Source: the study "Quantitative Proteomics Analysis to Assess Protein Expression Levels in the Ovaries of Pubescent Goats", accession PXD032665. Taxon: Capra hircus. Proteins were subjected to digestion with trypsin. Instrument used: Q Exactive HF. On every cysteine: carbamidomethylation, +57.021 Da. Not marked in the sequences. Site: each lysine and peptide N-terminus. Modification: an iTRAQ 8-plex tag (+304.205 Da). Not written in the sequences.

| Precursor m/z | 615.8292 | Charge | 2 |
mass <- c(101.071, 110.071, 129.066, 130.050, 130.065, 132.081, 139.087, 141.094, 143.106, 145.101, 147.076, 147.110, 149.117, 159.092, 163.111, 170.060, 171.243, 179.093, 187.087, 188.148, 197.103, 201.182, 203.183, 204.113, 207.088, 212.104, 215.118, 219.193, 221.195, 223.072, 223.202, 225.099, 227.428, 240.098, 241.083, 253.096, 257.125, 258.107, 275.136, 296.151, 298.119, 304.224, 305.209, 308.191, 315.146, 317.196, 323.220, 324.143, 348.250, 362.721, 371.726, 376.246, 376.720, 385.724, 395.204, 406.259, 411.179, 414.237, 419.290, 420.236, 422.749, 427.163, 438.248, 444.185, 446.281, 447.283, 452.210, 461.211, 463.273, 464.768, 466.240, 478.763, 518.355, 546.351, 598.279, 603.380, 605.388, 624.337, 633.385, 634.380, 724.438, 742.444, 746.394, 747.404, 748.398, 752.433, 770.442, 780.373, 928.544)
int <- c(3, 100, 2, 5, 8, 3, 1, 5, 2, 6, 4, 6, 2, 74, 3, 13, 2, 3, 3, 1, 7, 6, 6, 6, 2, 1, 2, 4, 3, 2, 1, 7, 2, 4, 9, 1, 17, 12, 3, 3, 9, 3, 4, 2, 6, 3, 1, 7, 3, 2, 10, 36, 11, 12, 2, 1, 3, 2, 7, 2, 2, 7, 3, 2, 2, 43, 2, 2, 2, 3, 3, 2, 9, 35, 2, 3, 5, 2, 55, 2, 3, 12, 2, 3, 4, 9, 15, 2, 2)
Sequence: AAVSHWQQ, secure
Precursor mass error: -1.7 ppm
Bonds covered: 7 of 7
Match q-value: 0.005
Order not fixed by the main ion series: none
Marked peaks:
  110.071 imm H
  159.092 imm W
  633.385 b4
  447.283 b2
  376.246 b1
  546.351 b3
  257.125 y2-H2O
  770.442 b5
  385.724 b5^2
  742.444 a5
  258.107 y2-NH3
  376.720 b5-H2O^2
  518.355 a3
  752.433 b5-H2O
  419.290 a2
  324.143 internal-HW
  605.388 a4
  130.050 y1-NH3
  305.209 cleaved tag
  147.076 y1
  296.151 internal-HW-CO
  275.136 y2
  101.071 imm Q
  348.250 a1
  478.763 b6^2
  461.211 y3
  444.185 y3-NH3
  395.204 internal-AVSH
  129.066 y1-H2O